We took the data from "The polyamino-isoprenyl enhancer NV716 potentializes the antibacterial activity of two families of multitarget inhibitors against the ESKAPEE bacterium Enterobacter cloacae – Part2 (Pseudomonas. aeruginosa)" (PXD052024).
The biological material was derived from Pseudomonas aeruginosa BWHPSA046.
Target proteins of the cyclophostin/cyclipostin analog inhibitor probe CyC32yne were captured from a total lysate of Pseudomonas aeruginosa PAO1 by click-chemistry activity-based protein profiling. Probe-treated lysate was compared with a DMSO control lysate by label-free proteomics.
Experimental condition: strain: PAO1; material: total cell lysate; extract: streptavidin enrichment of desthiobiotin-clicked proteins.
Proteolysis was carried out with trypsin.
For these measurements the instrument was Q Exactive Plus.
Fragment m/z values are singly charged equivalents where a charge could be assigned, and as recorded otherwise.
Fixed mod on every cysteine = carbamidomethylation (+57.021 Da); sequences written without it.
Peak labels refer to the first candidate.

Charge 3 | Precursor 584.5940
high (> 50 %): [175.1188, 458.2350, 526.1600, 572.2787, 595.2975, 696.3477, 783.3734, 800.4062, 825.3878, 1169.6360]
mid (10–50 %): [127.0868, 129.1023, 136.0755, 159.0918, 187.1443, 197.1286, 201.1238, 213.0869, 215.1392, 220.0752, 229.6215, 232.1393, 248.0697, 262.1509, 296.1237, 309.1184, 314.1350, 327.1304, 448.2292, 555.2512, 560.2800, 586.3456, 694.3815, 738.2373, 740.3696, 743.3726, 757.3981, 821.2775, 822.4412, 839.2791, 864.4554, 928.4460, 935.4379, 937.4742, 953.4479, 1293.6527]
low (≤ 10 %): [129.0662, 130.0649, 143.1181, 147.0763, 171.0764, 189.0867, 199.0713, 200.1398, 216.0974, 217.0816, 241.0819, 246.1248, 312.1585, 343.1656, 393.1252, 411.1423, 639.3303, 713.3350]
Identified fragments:
mz,ion
175.1188,y1 +R
232.1393,y2 +G
458.2350,y4 +PE
229.6215,y4^2
572.2787,y5 +N
743.3726,y6 +K(+43.01)
800.4062,y7 +G
248.0697,b2 +CS
526.1600,b4 +YD
738.2373,b6 +PD
839.2791,b7 +T
555.2512,y5-NH3
783.3734,y7-NH3
393.1252,b3-H2O
821.2775,b7-H2O
220.0752,a2
296.1237,int. PDT-H2O
314.1350,int. PDT
136.0755,Y immonium
Best hit: CSYDPDTLGK(+43.01)NPEGR
Probability correct: 90%
Modified residues: carbamylation on K10
Elemental formula: C71H110N22O28S
Theoretical neutral mass: 1750.7581 Da
Matched intensity: 40%
Bond coverage: 10 of 14
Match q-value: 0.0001
Source protein: Glutamine--tRNA ligase (glnS, Q9I2U8)
Position in protein: 437-451
Organism: Pseudomonas aeruginosa